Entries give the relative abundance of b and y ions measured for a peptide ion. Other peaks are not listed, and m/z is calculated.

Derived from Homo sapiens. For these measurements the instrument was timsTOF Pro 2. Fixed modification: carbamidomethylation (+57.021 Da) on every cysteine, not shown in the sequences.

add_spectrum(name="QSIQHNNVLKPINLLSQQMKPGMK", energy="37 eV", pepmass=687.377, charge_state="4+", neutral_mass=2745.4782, peak_list=[(410.214, 60, "y7++"), (411.696, 62, "b7++"), (432.228, 76, "y4"), (457.241, 16, "b4"), (461.230, 61, "b8++"), (474.244, 46, "y8++"), (517.760, 50, "y9++"), (560.323, 63, "y5"), (574.302, 45, "y10++"), (594.299, 27, "b5"), (630.346, 40, "b11++"), (687.865, 71, "y12++"), (691.363, 54, "y6"), (743.910, 56, "b13++"), (744.407, 55, "y13++"), (792.934, 100, "y14++"), (800.452, 46, "b14++"), (819.422, 20, "y7"), (822.385, 18, "b7"), (856.981, 24, "y15++"), (856.994, 60, "b15++"), (913.523, 5, "y16++"), (921.454, 5, "b8"), (947.480, 16, "y8"), (963.057, 35, "y17++"), (1020.079, 11, "y18++"), (1034.512, 42, "y9"), (1034.538, 23, "b9"), (1077.100, 57, "y19++"), (1094.089, 45, "b19++"), (1147.596, 36, "y10"), (1162.633, 5, "b10")])

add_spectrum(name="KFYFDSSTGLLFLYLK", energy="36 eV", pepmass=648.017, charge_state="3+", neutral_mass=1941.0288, peak_list=[(423.260, 83, "y3"), (439.234, 47, "b3"), (536.344, 100, "y4"), (683.413, 75, "y5"), (701.329, 72, "b5"), (788.361, 27, "b6"), (796.497, 95, "y6"), (875.393, 46, "b7"), (909.581, 53, "y7"), (966.602, 72, "y8"), (1033.463, 50, "b9"), (1146.547, 53, "b10")])

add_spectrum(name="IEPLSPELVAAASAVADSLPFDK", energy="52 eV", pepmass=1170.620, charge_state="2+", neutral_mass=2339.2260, peak_list=[(453.271, 100, "b4"), (506.261, 77, "y4"), (540.303, 59, "b5"), (619.345, 35, "y5"), (637.356, 57, "b6"), (706.377, 51, "y6"), (766.398, 68, "b7"), (821.404, 65, "y7"), (879.482, 40, "b8"), (892.441, 8, "y8"), (978.551, 37, "b9"), (991.509, 67, "y9"), (1049.588, 26, "b10"), (1120.625, 38, "b11"), (1149.579, 63, "y11"), (1519.837, 22, "b16")])

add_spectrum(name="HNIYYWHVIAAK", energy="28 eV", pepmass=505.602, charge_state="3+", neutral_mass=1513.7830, peak_list=[(252.109, 38, "b2"), (289.187, 34, "y3"), (319.703, 54, "y6++"), (365.193, 63, "b3"), (402.271, 24, "y4"), (501.340, 27, "y5"), (507.733, 59, "b7++"), (528.257, 6, "b4"), (557.267, 50, "b8++"), (575.806, 44, "y9++"), (613.809, 29, "b9++"), (638.398, 17, "y6"), (649.327, 100, "b10++"), (689.369, 30, "y11++"), (691.320, 63, "b5"), (824.478, 16, "y7"), (877.399, 45, "b6"), (987.541, 24, "y8"), (1014.458, 20, "b7"), (1150.604, 19, "y9")])

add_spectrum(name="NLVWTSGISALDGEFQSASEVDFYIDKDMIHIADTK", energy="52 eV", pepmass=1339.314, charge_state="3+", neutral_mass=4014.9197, peak_list=[(513.282, 45, "b4"), (547.309, 6, "y5"), (586.311, 86, "y10++"), (614.330, 59, "b5"), (684.367, 30, "y6"), (701.362, 48, "b6"), (871.467, 100, "b8"), (1106.036, 53, "y19++"), (1142.620, 52, "b11"), (1171.614, 24, "y10"), (1213.581, 58, "y21++"), (1380.147, 30, "y24++"), (1529.721, 30, "y27++"), (1573.237, 62, "y28++")])

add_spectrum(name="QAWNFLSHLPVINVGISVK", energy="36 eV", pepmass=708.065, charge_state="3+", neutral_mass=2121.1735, peak_list=[(386.182, 80, "b3"), (446.297, 54, "y4"), (492.738, 60, "b8++"), (503.319, 46, "y5"), (513.321, 100, "y10++"), (602.387, 45, "y6"), (716.430, 28, "y7"), (738.451, 68, "y14++"), (760.904, 75, "b13++"), (810.438, 81, "b14++"), (811.985, 49, "y15++"), (829.514, 51, "y8"), (847.410, 34, "b7"), (869.007, 69, "y16++"), (928.583, 48, "y9"), (962.046, 75, "y17++"), (984.469, 20, "b8"), (997.565, 57, "y18++"), (1025.635, 99, "y10"), (1138.719, 49, "y11"), (1194.605, 40, "b10")])

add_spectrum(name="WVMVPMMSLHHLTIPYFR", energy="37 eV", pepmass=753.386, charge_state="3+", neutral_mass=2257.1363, peak_list=[(243.129, 24, "y3++"), (286.155, 37, "b2"), (417.195, 45, "b3"), (485.251, 18, "y3"), (516.264, 35, "b4"), (582.303, 39, "y4"), (592.322, 29, "y9++"), (675.319, 29, "b11++"), (692.380, 39, "y11++"), (695.388, 17, "y5"), (757.900, 25, "y12++"), (796.435, 22, "y6"), (823.421, 24, "y13++"), (838.927, 25, "b14++"), (871.947, 100, "y14++"), (909.519, 20, "y7"), (921.481, 19, "y15++"), (987.002, 56, "y16++"), (1036.536, 17, "y17++"), (1046.578, 12, "y8"), (1183.637, 22, "y9"), (1296.721, 7, "y10"), (1383.753, 25, "y11")])

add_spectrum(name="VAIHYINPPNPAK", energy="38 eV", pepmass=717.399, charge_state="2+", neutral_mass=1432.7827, peak_list=[(315.203, 47, "y3"), (421.256, 55, "b4"), (526.298, 7, "y5"), (584.319, 34, "b5"), (623.351, 100, "y6"), (697.403, 67, "b6"), (737.394, 69, "y7"), (811.446, 76, "b7"), (850.478, 58, "y8"), (908.499, 63, "b8"), (1013.541, 50, "y9"), (1119.595, 46, "b10"), (1150.600, 30, "y10")])

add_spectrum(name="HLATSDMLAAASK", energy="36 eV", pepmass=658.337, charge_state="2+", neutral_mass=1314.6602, peak_list=[(251.150, 49, "b2"), (305.182, 70, "y3"), (376.219, 43, "y4"), (423.235, 35, "b4"), (447.256, 100, "y5"), (510.267, 76, "b5"), (625.294, 58, "b6"), (756.334, 45, "b7"), (806.408, 29, "y8"), (869.419, 13, "b8"), (893.440, 25, "y9"), (940.456, 64, "b9"), (994.487, 51, "y10"), (1011.493, 50, "b10"), (1065.525, 46, "y11"), (1169.562, 5, "b12"), (1178.609, 19, "y12")])